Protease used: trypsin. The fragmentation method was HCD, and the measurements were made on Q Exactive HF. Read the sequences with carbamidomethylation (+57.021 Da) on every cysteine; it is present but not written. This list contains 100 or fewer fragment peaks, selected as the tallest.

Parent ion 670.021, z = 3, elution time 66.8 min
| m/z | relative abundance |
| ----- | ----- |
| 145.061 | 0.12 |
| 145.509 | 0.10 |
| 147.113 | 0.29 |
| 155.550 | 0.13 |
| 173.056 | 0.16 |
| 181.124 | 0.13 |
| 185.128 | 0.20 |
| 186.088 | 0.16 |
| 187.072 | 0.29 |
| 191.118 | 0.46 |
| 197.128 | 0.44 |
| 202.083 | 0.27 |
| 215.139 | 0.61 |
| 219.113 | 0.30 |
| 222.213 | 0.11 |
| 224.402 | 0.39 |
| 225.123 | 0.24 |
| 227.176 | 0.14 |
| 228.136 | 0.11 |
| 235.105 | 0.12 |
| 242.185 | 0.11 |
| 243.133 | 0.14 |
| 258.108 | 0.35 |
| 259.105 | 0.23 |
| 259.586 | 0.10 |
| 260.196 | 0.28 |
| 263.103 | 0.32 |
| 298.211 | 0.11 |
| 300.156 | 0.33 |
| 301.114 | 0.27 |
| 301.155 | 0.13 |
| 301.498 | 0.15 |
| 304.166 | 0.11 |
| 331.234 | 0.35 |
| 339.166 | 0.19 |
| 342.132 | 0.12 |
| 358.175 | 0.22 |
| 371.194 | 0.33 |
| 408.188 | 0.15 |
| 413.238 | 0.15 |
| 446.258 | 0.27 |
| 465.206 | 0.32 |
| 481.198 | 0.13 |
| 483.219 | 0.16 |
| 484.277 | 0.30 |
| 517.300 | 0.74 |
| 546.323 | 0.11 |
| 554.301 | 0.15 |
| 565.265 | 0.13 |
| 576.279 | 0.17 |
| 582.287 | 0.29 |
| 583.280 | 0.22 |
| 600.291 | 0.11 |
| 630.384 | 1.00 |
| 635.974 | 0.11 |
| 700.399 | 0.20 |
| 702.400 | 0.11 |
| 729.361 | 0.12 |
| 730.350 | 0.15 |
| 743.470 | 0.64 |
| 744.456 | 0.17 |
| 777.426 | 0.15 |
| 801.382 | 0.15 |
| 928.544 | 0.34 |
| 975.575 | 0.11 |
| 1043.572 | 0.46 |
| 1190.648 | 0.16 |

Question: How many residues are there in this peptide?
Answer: It contains 19 residues.

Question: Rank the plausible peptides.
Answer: EINSGVFAFDGQLLADALK (confidence 0.99)

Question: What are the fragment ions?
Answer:
630.384,y6
517.300,y5
743.470,y7
215.139,a2
1043.572,y10
191.118,internal FA-CO
258.108,internal ADA
331.234,y3
928.544,y9
371.194,internal LADA
300.156,internal LAD
263.103,internal FD
219.113,internal FA
147.113,y1
582.287,b6-H2O
187.072,internal AD
260.196,y2
202.083,internal NS
446.258,y4
301.114,internal DGQ
225.123,b2-H2O
259.105,internal NSG
583.280,b6-NH3
358.175,internal NSGV
185.128,internal LA
339.166,b3-H2O
186.088,internal GQ
1190.648,y11
173.056,internal DG
483.219,b5-H2O
730.350,b7-NH3
801.382,b8-NH3
413.238,internal LLAD
227.176,internal LL
243.133,b2
145.061,internal SG
729.361,b7-H2O
600.291,b6
298.211,internal LLA
304.166,internal GVF
228.136,internal IN
242.185,y2-H2O